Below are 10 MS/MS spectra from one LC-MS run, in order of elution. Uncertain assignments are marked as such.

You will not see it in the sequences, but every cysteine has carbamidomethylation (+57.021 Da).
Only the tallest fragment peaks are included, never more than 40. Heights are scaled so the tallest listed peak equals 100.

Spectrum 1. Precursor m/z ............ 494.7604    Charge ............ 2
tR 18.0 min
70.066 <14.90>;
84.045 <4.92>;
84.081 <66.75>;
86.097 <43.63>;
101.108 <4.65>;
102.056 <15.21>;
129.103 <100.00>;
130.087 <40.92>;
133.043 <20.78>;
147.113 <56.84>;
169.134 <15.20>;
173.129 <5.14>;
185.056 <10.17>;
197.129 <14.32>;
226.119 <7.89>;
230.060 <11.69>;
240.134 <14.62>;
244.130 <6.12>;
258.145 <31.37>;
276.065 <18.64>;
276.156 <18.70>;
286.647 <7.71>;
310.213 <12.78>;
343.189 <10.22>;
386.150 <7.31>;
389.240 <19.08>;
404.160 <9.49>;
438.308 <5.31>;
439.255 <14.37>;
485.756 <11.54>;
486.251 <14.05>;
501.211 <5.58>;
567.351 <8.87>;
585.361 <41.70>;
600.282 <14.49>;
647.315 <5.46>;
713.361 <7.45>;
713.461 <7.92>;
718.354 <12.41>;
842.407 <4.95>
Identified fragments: {"129.10": "y(1)-H2O", "84.08": "imm. K-NH3", "147.11": "y(1)", "86.10": "imm. L/I", "585.36": "y(5)", "130.09": "y(1)-NH3", "258.15": "y(2)-H2O", "133.04": "a(1)", "389.24": "y(3)", "276.16": "y(2)", "276.07": "b(2)", "102.06": "imm. E", "169.13": "PV-CO internal", "70.07": "imm. P", "600.28": "b(5)", "439.26": "PVLE internal", "197.13": "PV internal", "486.25": "p-NH3++", "310.21": "PVL internal", "485.76": "p-H2O++", "404.16": "b(3)", "567.35": "y(5)-H2O", "713.46": "y(6)", "713.36": "b(6)", "386.15": "b(3)-H2O", "244.13": "DK internal", "501.21": "b(4)", "438.31": "KPVL internal", "842.41": "b(7)", "84.05": "imm. E-H2O", "101.11": "imm. K"}
ID: CDKPVLEK
Assignment confidence: confident
Precursor mass error: +0.3 ppm
Residues whose order the peaks leave open: C1-D2

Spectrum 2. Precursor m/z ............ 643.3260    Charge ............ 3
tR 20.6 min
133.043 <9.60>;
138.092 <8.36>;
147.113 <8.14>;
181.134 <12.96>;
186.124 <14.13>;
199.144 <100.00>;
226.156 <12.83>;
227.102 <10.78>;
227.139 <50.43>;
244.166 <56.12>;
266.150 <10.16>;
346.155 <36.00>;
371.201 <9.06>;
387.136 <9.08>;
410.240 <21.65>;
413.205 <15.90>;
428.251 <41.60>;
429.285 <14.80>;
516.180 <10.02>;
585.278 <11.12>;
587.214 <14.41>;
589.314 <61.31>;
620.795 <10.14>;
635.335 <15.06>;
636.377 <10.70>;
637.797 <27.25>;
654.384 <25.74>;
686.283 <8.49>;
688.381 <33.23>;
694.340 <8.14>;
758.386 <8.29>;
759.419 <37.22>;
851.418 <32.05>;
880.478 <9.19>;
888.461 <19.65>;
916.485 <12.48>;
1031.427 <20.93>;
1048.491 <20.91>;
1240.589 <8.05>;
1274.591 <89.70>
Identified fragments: {"199.14": "a(2)", "1274.59": "y(11)", "589.31": "y(5)", "244.17": "y(2)", "227.14": "b(2)", "428.25": "GEKL internal", "759.42": "y(7)", "346.16": "CGK internal", "688.38": "y(6)", "851.42": "y(15)++", "637.80": "y(11)++", "654.38": "b(6)", "1048.49": "y(9)", "888.46": "y(8)", "413.21": "b(4)", "429.29": "y(4)", "587.21": "PECEA internal", "186.12": "GK internal", "226.16": "y(2)-H2O", "585.28": "b(10)++", "227.10": "PE internal", "636.38": "b(6)-H2O", "266.15": "b(3)-H2O", "620.80": "b(11)++", "516.18": "PECE internal", "133.04": "imm. C(cam)", "880.48": "b(8)", "387.14": "PEC internal", "686.28": "PECEAV internal", "758.39": "y(13)++", "147.11": "y(1)", "694.34": "y(12)++", "1240.59": "b(11)"}
ID: [Delta:H(2)C(2)]-VTGEKLPECEAVCGKPK
Assignment confidence: fairly confident
Precursor mass error: +1.0 ppm
Residues whose order the peaks leave open: V1-T2, G3-E4, P7-E8, G14-K15

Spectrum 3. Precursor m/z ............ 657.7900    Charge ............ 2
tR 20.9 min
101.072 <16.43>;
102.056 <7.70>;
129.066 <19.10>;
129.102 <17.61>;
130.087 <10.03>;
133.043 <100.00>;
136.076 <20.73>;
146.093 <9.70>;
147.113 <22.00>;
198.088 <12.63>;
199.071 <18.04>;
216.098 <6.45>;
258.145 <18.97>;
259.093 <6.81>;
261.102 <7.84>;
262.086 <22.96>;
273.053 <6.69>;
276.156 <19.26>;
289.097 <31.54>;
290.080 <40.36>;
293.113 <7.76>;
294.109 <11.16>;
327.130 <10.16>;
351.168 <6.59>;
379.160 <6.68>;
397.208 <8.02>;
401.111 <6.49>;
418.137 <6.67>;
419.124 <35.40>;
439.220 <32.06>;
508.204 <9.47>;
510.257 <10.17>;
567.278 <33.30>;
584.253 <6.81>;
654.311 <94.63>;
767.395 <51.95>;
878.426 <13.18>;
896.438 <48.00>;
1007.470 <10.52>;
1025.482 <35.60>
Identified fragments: {"133.04": "imm. C(cam)", "654.31": "y(6)", "767.40": "y(7)", "896.44": "y(8)", "290.08": "CE internal", "1025.48": "y(9)", "419.12": "CEE internal", "567.28": "y(5)", "439.22": "y(3)", "289.10": "b(3)", "262.09": "CE-CO internal", "147.11": "y(1)", "136.08": "imm. Y", "276.16": "y(2)", "129.07": "b(2)", "258.15": "y(2)-H2O", "129.10": "y(1)-H2O", "101.07": "a(2)", "878.43": "y(8)-H2O", "198.09": "SGA-H2O internal", "1007.47": "y(9)-H2O", "510.26": "y(4)", "130.09": "y(1)-NH3", "261.10": "a(3)", "293.11": "YE internal", "102.06": "imm. E", "259.09": "EE internal", "584.25": "y(10)-H2O++", "379.16": "SGAY internal", "418.14": "b(4)", "401.11": "CEE-H2O internal", "216.10": "SGA internal"}
ID: GACEEISGAYEK with an M+1 precursor
Assignment confidence: confident
Residues whose order the peaks leave open: G1-A2

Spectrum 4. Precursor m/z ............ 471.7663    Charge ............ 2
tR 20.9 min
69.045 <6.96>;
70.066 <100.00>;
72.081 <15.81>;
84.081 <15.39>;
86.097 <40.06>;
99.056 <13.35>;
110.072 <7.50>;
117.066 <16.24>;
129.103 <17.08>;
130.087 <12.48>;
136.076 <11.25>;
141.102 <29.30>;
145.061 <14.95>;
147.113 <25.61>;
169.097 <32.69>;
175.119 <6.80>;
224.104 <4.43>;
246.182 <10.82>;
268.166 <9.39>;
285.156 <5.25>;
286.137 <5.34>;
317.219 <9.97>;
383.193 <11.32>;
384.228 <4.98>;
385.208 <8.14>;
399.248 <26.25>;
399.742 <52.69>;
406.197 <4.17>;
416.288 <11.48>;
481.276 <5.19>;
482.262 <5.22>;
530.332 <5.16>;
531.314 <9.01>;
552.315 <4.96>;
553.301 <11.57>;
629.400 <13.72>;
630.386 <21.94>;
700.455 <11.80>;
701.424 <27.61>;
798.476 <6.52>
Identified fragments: {"70.07": "imm. P", "399.74": "y(8)++", "169.10": "PA internal", "141.10": "PA-CO internal", "701.42": "y(7)", "147.11": "y(1)", "630.39": "y(6)", "129.10": "y(1)-H2O", "117.07": "a(2)", "72.08": "imm. V", "84.08": "imm. K-NH3", "145.06": "b(2)", "130.09": "y(1)-NH3", "553.30": "PAVN[Deamidated]VA internal", "416.29": "y(4)", "383.19": "PAVN[Deamidated] internal", "246.18": "y(2)", "317.22": "y(3)", "268.17": "PAV internal", "531.31": "y(5)", "385.21": "AVN[Deamidated]V internal", "798.48": "y(8)", "482.26": "PAVN[Deamidated]V internal", "224.10": "b(3)-H2O"}
ID: GSPAVN[Deamidated]VAVK
Assignment confidence: fairly confident
Precursor mass error: -0.2 ppm
Residues whose order the peaks leave open: G1-S2

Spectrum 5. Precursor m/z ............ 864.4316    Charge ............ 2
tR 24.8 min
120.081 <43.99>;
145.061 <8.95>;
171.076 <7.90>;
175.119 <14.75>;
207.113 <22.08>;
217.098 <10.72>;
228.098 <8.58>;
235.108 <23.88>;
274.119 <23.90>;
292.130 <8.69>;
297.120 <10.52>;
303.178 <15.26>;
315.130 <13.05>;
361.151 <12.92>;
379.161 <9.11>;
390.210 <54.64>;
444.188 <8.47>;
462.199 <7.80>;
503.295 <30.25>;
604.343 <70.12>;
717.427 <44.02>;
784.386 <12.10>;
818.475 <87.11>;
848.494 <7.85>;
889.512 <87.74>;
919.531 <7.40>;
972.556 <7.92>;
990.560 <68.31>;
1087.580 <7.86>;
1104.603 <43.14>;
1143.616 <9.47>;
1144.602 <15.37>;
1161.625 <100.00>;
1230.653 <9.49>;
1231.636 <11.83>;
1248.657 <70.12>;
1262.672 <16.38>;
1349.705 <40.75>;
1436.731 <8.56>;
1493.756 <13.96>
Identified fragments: {"1161.63": "y(12)", "889.51": "y(9)", "818.48": "y(8)", "604.34": "y(6)", "1248.66": "y(13)", "990.56": "y(10)", "390.21": "y(4)", "717.43": "y(7)", "120.08": "imm. F", "1104.60": "y(11)", "1349.71": "y(14)", "503.30": "y(5)", "274.12": "b(3)-H2O", "235.11": "b(2)", "207.11": "a(2)", "1144.60": "y(12)-NH3", "303.18": "y(3)", "175.12": "y(1)", "1493.76": "y(16)", "361.15": "b(4)-H2O", "1231.64": "y(13)-NH3", "217.10": "b(2)-H2O", "1230.65": "y(13)-H2O", "1143.62": "y(12)-H2O", "379.16": "b(4)", "145.06": "SG internal", "292.13": "b(3)", "1436.73": "y(15)", "972.56": "y(10)-H2O", "1087.58": "y(11)-NH3", "462.20": "b(5)-H2O"}
ID: FSGSTSGNTATLTISGAR
Assignment confidence: leaning

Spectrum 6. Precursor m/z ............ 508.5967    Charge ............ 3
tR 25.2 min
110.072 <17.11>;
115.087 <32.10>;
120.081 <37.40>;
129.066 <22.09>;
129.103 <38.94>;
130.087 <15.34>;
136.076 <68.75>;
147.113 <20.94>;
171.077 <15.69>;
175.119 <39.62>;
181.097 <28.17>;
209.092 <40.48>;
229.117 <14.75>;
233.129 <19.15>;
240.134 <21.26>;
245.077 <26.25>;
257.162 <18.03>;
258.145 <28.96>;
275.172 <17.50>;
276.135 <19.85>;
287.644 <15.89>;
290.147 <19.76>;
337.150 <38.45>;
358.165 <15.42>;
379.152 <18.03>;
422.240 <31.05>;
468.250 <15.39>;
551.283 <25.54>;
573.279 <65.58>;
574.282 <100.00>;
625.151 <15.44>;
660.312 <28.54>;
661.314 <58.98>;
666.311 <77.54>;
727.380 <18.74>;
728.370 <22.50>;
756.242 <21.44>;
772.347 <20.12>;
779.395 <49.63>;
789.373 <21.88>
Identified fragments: {"666.31": "y(5)", "136.08": "imm. Y", "779.40": "y(6)", "129.10": "y(1)-H2O", "120.08": "imm. F", "422.24": "y(3)", "258.15": "y(2)-NH3", "551.28": "y(4)", "728.37": "b(6)-NH3", "240.13": "b(2)-NH3", "147.11": "y(1)", "727.38": "b(6)-H2O", "257.16": "b(2)", "275.17": "y(2)", "468.25": "b(4)-NH3", "130.09": "y(1)-NH3"}
ID: QKVQ[Deamidated]PYLDEFQK
Assignment confidence: fairly confident
Precursor mass error: +1.0 ppm
Residues whose order the peaks leave open: Q1-K2, V3-Y6

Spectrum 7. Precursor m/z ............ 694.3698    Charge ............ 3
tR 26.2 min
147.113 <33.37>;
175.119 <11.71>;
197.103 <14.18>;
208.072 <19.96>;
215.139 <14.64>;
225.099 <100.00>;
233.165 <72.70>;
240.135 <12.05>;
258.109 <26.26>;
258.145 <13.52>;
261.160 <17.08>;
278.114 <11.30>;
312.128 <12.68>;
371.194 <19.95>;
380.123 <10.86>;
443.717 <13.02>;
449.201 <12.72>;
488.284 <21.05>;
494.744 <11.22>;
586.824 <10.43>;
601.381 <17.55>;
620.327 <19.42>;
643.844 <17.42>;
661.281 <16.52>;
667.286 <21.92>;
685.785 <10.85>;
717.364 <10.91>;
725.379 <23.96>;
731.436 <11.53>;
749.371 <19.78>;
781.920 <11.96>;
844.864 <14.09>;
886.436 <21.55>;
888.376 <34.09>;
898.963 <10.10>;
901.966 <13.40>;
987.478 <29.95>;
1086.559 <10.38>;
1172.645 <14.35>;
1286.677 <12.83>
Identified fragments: {"233.17": "a(2)", "147.11": "y(1)", "725.38": "y(12)++", "488.28": "y(4)", "371.19": "LQE internal", "643.84": "y(11)++", "261.16": "b(2)", "1172.65": "y(10)", "901.97": "y(15)-NH3++", "1286.68": "y(11)", "781.92": "y(13)++", "586.82": "y(10)++"}
ID: FLQEIYNSNNQKINNLK with an M+1 precursor
Assignment confidence: fairly confident
Residues whose order the peaks leave open: F1-L2, Q3-E4, S8-I13, N14-L16

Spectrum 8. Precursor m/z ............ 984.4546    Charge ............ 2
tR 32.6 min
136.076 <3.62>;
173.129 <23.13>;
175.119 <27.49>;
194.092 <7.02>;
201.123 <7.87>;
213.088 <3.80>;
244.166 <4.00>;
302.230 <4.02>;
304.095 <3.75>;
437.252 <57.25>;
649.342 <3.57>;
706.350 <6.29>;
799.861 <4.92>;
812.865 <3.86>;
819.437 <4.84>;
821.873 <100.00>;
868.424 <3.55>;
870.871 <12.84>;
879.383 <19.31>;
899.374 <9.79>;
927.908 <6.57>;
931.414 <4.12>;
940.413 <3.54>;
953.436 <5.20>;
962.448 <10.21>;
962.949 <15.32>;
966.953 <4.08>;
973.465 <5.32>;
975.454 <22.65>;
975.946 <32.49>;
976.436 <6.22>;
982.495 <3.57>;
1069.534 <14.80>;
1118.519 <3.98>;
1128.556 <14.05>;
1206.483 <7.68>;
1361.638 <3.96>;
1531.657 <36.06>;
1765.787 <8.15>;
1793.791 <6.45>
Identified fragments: {"437.25": "y(3)", "1531.66": "b(14)", "975.95": "p-NH3++", "175.12": "y(1)", "975.45": "p-H2O++", "879.38": "y(15)++", "1069.53": "y(9)", "870.87": "y(15)-NH3++", "899.37": "b(8)", "1765.79": "a(16)", "927.91": "y(16)++", "1793.79": "b(16)", "706.35": "y(6)", "819.44": "y(7)", "1361.64": "y(11)", "213.09": "PD internal", "136.08": "imm. Y", "982.50": "y(8)"}
ID: LPDGTTYESYLGPDYVR and a sodium ion in place of a proton (+21.982 Da), position not fixed by the fragments
Assignment confidence: fairly confident

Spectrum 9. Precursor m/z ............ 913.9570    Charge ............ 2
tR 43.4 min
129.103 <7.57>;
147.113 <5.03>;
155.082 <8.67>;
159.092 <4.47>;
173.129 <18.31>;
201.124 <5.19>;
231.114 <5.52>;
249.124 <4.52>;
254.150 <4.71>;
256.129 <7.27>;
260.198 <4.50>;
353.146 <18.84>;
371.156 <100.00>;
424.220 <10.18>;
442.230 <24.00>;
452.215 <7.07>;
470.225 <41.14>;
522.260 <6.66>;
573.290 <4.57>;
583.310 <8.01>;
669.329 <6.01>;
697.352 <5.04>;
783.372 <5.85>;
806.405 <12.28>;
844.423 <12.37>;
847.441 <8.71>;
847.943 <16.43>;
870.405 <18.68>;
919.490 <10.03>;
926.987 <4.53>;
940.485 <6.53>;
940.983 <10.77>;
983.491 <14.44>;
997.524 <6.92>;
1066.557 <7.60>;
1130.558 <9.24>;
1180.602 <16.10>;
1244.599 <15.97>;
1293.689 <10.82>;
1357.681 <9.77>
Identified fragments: {"371.16": "b(4)", "470.23": "b(5)", "442.23": "a(5)", "353.15": "b(4)-H2O", "870.41": "y(7)", "173.13": "LS-CO internal", "1180.60": "y(10)-CH4SO", "1244.60": "y(10)", "983.49": "y(8)", "844.42": "b(8)", "806.41": "y(7)-CH4SO", "1293.69": "y(11)-CH4SO", "919.49": "y(8)-CH4SO", "1357.68": "y(11)", "1130.56": "y(9)", "155.08": "b(2)", "583.31": "b(6)", "1066.56": "y(9)-CH4SO", "129.10": "y(1)-H2O", "256.13": "b(3)", "452.22": "b(5)-H2O", "522.26": "y(4)", "940.49": "b(9)-NH3", "669.33": "y(5)", "783.37": "y(6)", "201.12": "LS internal", "697.35": "b(7)", "147.11": "y(1)", "260.20": "y(2)"}
ID: [Delta:H(2)C(2)]-AGTDVINFLSNFM[Oxidation]DLK
Assignment confidence: fairly confident
Precursor mass error: +4.1 ppm
Residues whose order the peaks leave open: A1-G2, M13-D14

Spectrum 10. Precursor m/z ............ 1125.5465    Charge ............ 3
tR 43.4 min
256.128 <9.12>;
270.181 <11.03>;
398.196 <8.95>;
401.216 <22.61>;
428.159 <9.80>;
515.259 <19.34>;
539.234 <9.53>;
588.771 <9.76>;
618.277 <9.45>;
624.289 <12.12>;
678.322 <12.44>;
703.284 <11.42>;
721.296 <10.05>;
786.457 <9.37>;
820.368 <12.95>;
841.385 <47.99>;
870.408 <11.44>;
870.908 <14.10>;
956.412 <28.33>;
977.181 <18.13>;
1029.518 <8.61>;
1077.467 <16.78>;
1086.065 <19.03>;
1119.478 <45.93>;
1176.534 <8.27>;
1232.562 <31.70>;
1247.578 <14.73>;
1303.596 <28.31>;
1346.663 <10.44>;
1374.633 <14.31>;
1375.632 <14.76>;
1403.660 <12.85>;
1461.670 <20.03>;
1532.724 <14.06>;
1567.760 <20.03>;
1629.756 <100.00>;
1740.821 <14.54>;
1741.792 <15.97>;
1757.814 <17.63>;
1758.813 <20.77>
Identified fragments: {"1629.76": "y(14)", "841.39": "y(6)", "1119.48": "y(8)", "1232.56": "y(9)", "956.41": "y(7)", "1303.60": "y(10)", "401.22": "y(3)", "1758.81": "y(15) M+1", "1461.67": "y(12)", "515.26": "y(4)", "1757.81": "y(15)", "1077.47": "b(10)", "1375.63": "y(11) M+1", "1247.58": "b(12)", "1374.63": "y(11)", "870.91": "y(15)-H2O++ M+1", "820.37": "b(8)", "1403.66": "b(14)", "678.32": "y(5)", "870.41": "y(15)-H2O++", "703.28": "b(7)-H2O", "270.18": "VAV internal", "721.30": "b(7)", "428.16": "b(4)-H2O", "256.13": "PAS internal", "1176.53": "b(11)"}
ID: ECVGFGAVQEVAVGLVQPASAALYDYYNPER with an M+2 precursor
Assignment confidence: confident
Residues whose order the peaks leave open: E1-A7, Q9-E10, V13-G14, L15-V16, P18-A19, P29-R31

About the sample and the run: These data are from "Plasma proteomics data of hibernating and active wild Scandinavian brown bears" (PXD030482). In terms of species, the sample is from Ursus arctos arctos. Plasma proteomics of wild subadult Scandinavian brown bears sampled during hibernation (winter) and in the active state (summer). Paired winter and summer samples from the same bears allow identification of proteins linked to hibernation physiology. Conditions of this sample: material: blood plasma (EDTA); extract: 50K MWCO filter permeate. Enzyme: trypsin. MS2 spectra: HCD, acquired on Q Exactive HF.